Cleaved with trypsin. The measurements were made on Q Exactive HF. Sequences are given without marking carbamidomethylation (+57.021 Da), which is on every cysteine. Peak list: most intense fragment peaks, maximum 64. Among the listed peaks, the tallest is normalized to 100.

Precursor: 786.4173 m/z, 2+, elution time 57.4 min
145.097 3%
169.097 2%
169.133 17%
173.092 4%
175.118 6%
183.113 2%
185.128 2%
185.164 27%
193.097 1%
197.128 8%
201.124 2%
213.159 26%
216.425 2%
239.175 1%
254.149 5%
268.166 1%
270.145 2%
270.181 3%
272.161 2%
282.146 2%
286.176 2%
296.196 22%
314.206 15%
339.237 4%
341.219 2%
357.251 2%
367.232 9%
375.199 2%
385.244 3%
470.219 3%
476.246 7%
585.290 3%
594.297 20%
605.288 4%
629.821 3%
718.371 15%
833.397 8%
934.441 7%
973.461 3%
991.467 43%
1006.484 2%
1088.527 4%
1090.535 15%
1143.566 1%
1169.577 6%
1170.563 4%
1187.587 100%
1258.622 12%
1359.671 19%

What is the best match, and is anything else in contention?
LVTAPVGTDLETAER (very high)

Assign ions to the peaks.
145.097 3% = internal TA-CO
169.097 2% = internal AP
169.133 17% = internal PV-CO
173.092 4% = internal TA
175.118 6% = y1+
183.113 2% = internal VT-H2O
185.128 2% = ?
185.164 27% = a2+
193.097 1% = ?
197.128 8% = internal PV
201.124 2% = internal VT
213.159 26% = b2+
216.425 2% = ?
239.175 1% = ?
254.149 5% = internal PVG
268.166 1% = internal APV
270.145 2% = internal TAP
270.181 3% = ?
272.161 2% = internal VTA
282.146 2% = ?
286.176 2% = ?
296.196 22% = b3-H2O+
314.206 15% = b3+
339.237 4% = ?
341.219 2% = ?
357.251 2% = a4+
367.232 9% = b4-H2O+
375.199 2% = y3+
385.244 3% = b4+
470.219 3% = ?
476.246 7% = y4+
585.290 3% = y11-H2O++
594.297 20% = y11++
605.288 4% = y5+
629.821 3% = y12++
718.371 15% = y6+
833.397 8% = y7+
934.441 7% = y8+
973.461 3% = y9-H2O+
991.467 43% = y9+
1006.484 2% = ?
1088.527 4% = ?
1090.535 15% = y10+
1143.566 1% = ?
1169.577 6% = y11-H2O+
1170.563 4% = y11-NH3+
1187.587 100% = y11+
1258.622 12% = y12+
1359.671 19% = y13+

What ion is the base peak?
m/z 1187.587 is identified as y11+, representing the last 11 residues (PVGTDLETAER), charge 1+.

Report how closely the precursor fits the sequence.
Calculated m/z: 786.4174; error: -0.1 ppm.

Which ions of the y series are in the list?
y1, y3, y4, y5, y6, y7, y8, y9, y10, y11, y12 and y13.

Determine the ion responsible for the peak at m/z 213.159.
Peak at m/z 213.159, assigned b2+: the first 2 residues (LV), charge 1+.